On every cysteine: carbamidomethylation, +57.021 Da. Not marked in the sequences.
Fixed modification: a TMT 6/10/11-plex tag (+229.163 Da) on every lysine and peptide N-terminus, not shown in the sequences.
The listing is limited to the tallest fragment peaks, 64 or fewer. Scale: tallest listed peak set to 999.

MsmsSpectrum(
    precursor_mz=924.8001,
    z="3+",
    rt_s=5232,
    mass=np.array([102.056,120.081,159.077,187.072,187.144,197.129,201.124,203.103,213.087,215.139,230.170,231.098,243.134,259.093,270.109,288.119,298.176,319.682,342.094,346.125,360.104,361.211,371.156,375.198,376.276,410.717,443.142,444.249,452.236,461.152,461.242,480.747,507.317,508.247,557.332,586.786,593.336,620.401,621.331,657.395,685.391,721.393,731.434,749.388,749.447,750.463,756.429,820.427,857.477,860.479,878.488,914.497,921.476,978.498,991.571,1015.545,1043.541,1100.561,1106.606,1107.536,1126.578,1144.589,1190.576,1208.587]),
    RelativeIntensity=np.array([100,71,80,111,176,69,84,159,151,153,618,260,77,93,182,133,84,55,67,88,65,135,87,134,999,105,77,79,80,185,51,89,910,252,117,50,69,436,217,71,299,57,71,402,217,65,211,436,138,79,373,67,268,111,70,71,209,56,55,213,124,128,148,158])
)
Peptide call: MM(ox)LQATGETITEDDIEELMK, 0.95
Explained intensity: 88%; Backbone bonds with an ion: 16 of 19; Organism: Mus musculus
What each peak is:
102.06,E immonium
159.08,int(TG)
187.07,int(GE)
187.14,int(TI-CO)
197.13,int(TI-H2O)
203.10,int(ET-CO)
213.09,int(ET-H2O)
215.14,int(TI)
230.17,whole tag
231.10,int(ET)
243.13,int(IE)
259.09,int(EE)
270.11,int(TGE-H2O)
288.12,int(TGE)
342.09,int(EDD-H2O)
346.13,int(TED)
360.10,int(EDD)
361.21,b1
376.28,y1
444.25,b2-CH4SO
461.15,int(TEDD)
507.32,y2
508.25,b2
557.33,b3-CH4SO
593.34,a3
620.40,y3
621.33,b3
685.39,b4-CH4SO
721.39,a4
731.43,y4-H2O
749.39,b4
749.45,y4
756.43,b5-CH4SO
820.43,b5
857.48,b6-CH4SO
860.48,y5-H2O
878.49,y5
914.50,b7-CH4SO
921.48,b6
978.50,b7
991.57,y6
1043.54,b8-CH4SO
1106.61,y7
1107.54,b8
1144.59,b9-CH4SO
1190.58,b9-H2O
1208.59,b9

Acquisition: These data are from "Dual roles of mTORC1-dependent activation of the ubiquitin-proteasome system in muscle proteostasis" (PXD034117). Organism(s): Mus musculus. Enzyme used for proteolysis: trypsin. Instrument: Q Exactive HF.